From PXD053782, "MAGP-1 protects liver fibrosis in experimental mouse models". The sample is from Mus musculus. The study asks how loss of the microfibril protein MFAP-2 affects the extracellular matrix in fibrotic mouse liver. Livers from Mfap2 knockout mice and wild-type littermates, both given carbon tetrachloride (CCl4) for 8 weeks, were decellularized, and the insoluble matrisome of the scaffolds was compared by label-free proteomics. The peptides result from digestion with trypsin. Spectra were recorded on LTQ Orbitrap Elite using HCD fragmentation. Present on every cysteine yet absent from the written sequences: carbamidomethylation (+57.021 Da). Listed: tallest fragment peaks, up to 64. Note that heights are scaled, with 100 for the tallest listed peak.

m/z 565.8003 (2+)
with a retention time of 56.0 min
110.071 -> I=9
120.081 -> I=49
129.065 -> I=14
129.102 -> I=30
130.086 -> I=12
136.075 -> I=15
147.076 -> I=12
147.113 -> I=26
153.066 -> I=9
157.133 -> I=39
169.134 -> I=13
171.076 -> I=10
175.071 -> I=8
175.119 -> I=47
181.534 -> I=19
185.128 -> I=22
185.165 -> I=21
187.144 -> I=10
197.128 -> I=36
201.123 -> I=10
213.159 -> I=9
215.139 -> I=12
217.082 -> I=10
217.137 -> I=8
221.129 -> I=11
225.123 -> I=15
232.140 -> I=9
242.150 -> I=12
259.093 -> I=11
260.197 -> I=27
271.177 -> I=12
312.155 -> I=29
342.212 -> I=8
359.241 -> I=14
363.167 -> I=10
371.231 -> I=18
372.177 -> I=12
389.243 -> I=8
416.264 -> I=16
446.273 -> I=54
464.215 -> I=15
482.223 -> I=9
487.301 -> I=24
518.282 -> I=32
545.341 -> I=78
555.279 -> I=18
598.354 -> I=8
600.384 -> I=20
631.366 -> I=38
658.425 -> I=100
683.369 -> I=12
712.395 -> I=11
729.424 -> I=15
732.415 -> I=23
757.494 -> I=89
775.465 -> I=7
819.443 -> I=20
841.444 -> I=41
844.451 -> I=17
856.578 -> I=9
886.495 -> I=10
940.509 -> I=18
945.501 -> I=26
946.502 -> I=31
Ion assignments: y5 = 631.366, a2 = 197.128, y4 = 518.282, y1-H2O = 129.102, b3 = 312.155, y2 = 260.197, y1 = 147.113, y6 = 732.415, y7 = 819.443, y3-H2O = 371.231, b2 = 225.123, y1-NH3 = 130.086, IEE internal = 372.177, b5-H2O = 482.223, y3 = 389.243
Possible identities:
1. [Gln->pyro-Glu]-QLSSTIEELK - 99%
Modified residues: cyclisation to pyroglutamate on the N-terminus
Chemical formula: C49H83N11O19
Matched intensity: 24%
Backbone bonds with an ion: 8 of 9
Taxon: Mus musculus
Probable co-eluting peptide: ALTDELAALGR [z=2] - y1 = 175.119, b2 = 185.128, y2 = 232.140, y4 = 416.264, y5 = 487.301, y6 = 600.384, y7 = 729.424, y8 = 844.451, y9 = 945.501